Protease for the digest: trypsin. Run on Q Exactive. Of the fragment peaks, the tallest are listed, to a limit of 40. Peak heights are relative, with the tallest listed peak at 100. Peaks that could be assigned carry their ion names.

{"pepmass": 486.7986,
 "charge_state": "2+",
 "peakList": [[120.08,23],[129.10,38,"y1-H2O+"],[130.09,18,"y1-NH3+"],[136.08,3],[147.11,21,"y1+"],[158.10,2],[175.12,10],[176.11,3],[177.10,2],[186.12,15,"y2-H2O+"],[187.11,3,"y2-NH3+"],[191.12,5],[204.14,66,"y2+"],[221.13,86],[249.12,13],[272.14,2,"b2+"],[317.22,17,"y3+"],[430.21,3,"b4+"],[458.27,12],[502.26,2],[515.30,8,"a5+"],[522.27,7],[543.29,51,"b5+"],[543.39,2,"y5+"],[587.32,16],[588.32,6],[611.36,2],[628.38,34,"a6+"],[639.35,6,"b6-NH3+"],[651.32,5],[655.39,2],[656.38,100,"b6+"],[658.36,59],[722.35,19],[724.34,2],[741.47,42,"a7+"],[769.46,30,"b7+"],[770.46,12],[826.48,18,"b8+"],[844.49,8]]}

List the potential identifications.
RDASLLIGK
Probability: 99%
Other contenders: nothing close

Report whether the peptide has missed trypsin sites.
Missed cleavage count: 1; located after R1.